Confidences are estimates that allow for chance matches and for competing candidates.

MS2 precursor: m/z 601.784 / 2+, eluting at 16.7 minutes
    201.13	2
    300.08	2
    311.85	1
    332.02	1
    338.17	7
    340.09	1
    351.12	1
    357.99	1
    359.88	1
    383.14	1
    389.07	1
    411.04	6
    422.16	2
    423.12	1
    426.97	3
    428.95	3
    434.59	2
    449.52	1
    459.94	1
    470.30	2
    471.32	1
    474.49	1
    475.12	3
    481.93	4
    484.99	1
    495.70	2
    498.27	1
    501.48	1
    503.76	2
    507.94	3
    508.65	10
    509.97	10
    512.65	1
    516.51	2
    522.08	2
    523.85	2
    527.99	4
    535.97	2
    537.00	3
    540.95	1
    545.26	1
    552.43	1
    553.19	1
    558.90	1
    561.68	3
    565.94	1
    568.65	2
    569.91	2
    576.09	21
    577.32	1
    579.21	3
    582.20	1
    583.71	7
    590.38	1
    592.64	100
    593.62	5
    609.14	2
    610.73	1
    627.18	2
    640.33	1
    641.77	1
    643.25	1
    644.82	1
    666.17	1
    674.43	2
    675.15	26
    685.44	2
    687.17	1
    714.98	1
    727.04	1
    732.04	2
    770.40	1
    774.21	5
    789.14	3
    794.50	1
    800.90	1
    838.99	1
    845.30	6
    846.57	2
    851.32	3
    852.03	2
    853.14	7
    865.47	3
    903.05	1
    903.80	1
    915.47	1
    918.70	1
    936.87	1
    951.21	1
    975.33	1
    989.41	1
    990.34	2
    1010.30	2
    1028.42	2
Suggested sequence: EC[Nethylmaleimide]AVVTHYR
Match confidence: 99%
Formula: C52H79N15O16S; Theoretical neutral mass: 1201.5550 Da; Explained intensity: 53%; Bond coverage: 6 of 8; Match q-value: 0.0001; Measured neutral mass: 1201.553 Da; Order not fixed by the main ion series: E1-C2, H7-Y8
Identified fragments: 475.12 (y3), 576.09 (y4), 675.15 (y5), 774.21 (y6), 845.30 (y7), 428.95 (b3), 527.99 (b4), 1028.42 (b8), 411.04 (b3-H2O), 509.97 (b4-H2O), 592.64 (precursor-H2O^2)

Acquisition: Protein cleavage by trypsin. Fragment spectra were generated by CID and measured on Orbitrap Fusion Lumos. Expect fragment mass errors of up to 0.5 m/z.